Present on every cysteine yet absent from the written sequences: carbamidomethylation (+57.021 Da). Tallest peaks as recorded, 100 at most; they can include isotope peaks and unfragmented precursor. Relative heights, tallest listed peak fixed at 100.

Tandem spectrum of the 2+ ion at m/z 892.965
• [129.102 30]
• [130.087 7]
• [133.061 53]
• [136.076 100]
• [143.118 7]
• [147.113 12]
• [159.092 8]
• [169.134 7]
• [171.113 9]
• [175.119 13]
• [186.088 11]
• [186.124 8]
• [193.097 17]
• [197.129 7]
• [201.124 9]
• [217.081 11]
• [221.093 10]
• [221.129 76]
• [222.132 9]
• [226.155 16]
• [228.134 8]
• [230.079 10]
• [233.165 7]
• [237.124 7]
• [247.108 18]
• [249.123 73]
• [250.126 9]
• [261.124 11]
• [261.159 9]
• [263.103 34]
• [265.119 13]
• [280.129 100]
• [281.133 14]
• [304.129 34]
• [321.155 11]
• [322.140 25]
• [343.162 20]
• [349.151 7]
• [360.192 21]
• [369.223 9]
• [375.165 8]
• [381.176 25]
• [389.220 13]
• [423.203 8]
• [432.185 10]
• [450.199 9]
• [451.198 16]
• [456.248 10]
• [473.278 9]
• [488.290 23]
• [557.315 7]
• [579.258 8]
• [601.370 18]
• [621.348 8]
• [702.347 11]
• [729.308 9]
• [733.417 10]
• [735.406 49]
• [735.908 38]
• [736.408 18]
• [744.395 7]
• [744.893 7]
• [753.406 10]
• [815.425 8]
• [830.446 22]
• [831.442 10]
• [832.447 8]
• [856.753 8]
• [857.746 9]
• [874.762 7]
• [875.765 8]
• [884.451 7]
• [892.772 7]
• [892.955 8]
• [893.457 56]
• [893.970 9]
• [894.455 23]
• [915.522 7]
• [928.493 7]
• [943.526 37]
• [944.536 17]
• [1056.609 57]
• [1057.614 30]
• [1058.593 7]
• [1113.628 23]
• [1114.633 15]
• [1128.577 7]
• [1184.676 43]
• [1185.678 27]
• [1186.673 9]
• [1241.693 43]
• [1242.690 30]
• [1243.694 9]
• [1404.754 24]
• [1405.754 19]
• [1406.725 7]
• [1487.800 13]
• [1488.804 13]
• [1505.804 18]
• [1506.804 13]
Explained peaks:
  133.06 y1
  280.13 y2
  381.18 y3
  226.16 b2
  389.22 b3
  488.29 b4
  601.37 b5
  830.45 b7
  943.53 b8
  1056.61 b9
  1113.63 b10
  557.32 b10^2
  1184.68 b11
  1241.69 b12
  621.35 b12^2
  1404.75 b13
  1505.80 b14
  753.41 b14^2
  263.10 y2-17
  1487.80 b14-18
  744.40 b14-18^2
  744.89 b14-17^2
  884.45 prec-17^2
  143.12 LG-28 internal
  171.11 LG internal
  186.09 GAG internal
  193.10 GY-28 internal
  221.09 GY internal
  221.13 TF-28 internal
  228.13 IN internal
  230.08 ND internal
  237.12 YT-28 internal
  247.11 YT-18 internal
  249.12 TF internal
  261.12 PY internal
  265.12 YT internal
  304.13 GYT-18 internal
  322.14 GYT internal
  343.16 IND internal
  349.15 GAGY internal
  360.19 PYV internal
  456.25 INDL internal
  473.28 PYVI internal
  702.35 PYVIND internal
  136.08 imm(Y)
  222.13 TF-28 internal 13C
  250.13 TF internal 13C
  281.13 y2 13C
  831.44 b7 13C
  832.45 b7 13C2
  944.54 b8 13C
  1057.61 b9 13C
  1114.63 b10 13C
  1185.68 b11 13C
  1186.67 b11 13C2
  1242.69 b12 13C
  1243.69 b12 13C2
  1405.75 b13 13C
  1488.80 b14-18 13C
  1506.80 b14 13C
Ranking:
  KPYVINDLLGAGYTFN 99%
Modifications: none
Chemical formula: C84H125N19O24
Calculated monoisotopic mass: 1783.9145 Da
Intensity explained: 73%
Cleavages seen: 13 of 15
Neutral mass: 1783.915 Da
Peptide ends: one end was not made by the enzyme

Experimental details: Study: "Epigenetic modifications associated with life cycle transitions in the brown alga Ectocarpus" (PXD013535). The biological source of the sample is Ectocarpus siliculosus. Digestion of the proteins employed trypsin. Instrument: Q Exactive HF-X (fragmentation by HCD).